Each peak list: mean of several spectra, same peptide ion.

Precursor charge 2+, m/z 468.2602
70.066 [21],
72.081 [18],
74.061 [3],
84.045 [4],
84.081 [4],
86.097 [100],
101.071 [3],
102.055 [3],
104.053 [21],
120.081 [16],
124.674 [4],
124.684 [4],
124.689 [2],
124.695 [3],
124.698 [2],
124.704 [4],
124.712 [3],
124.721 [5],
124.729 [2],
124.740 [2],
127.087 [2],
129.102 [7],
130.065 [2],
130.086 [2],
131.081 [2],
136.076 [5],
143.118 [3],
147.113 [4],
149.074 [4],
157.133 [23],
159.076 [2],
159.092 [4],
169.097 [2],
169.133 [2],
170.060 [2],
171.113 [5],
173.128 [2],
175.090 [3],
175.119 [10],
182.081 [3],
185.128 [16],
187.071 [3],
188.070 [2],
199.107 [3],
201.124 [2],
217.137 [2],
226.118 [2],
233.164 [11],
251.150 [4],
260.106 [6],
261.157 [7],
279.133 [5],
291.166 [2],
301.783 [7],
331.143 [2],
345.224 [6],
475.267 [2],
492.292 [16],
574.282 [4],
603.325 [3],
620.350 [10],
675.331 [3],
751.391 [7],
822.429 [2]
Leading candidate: LAMQFGIR
How sure: 0.99
Close rivals: nothing close
PTMs: none
Molecular formula: C42H70N12O10S
Monoisotopic mass: 934.5059 Da
Intensity explained: 58%
From protein: Phosphoenolpyruvate synthase regulatory protein (ppsR, P0A8A4)
Organism: Escherichia coli
Assignments:
- 175.119: y1
- 345.224: y3
- 492.292: y4
- 620.350: y5
- 751.391: y6
- 822.429: y7
- 185.128: b2
- 475.267: y4-NH3
- 603.325: y5-NH3
- 157.133: a2
- 143.118: internal-GI-CO
- 171.113: internal-GI
- 260.106: internal-MQ
- 331.143: internal-AMQ
- 84.045: Q-NH3 immonium
- 86.097: L/I immonium
- 101.071: Q immonium
- 104.053: M immonium
- 120.081: F immonium

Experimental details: The analysed material came from Escherichia coli. Method used for fragmentation: HCD.